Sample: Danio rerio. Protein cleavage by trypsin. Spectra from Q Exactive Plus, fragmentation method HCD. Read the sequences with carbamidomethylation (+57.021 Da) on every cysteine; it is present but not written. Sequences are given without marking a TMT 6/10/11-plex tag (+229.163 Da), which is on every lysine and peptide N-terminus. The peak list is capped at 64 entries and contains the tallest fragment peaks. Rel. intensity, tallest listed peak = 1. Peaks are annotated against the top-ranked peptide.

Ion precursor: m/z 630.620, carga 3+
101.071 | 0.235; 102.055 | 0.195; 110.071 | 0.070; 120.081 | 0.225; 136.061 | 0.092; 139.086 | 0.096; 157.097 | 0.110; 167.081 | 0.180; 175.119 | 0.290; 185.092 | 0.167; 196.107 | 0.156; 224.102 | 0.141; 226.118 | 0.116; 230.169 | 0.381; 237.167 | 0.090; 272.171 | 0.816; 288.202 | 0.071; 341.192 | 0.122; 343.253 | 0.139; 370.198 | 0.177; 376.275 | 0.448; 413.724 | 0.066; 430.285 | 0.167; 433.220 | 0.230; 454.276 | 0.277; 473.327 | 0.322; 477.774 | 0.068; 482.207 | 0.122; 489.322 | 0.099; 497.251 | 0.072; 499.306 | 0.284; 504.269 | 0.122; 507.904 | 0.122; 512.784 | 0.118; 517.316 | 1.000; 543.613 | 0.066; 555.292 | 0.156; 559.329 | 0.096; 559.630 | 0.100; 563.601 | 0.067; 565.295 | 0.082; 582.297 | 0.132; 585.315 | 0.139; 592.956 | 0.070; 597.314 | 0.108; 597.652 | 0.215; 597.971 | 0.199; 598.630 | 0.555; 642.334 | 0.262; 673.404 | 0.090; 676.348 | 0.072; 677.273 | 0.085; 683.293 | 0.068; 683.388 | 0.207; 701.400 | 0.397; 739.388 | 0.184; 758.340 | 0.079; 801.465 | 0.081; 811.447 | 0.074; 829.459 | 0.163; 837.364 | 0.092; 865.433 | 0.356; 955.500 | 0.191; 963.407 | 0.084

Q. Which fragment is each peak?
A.
175.119,y(1)
272.171,y(2)
683.293,y(5)
837.364,y(7)
343.253,b(1)
430.285,b(2)
517.316,b(3)
701.400,b(5)
829.459,b(6)
341.192,y(3)-H3PO4
454.276,y(4)-H3PO4
585.315,y(5)-H3PO4
642.334,y(6)-H3PO4
739.388,y(7)-H3PO4
370.198,y(7)-H3PO4++
963.407,y(9)-H3PO4
482.207,y(9)-H3PO4++
499.306,b(3)-H2O
683.388,b(5)-H2O
811.447,b(6)-H2O
955.500,b(8)-H3PO4
489.322,a(3)
673.404,a(5)
801.465,a(6)
157.097,int SP-CO
167.081,int SP-H2O
185.092,int SP
101.071,imm Q
230.169,cleaved tag

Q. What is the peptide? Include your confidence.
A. LSSPSQGS(+79.97)PGMLS(+79.97)PR [0.99]

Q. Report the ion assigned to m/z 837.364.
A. The ion y(7) accounts for m/z 837.364: the last 7 residues (PGMLSPR), charge 1+.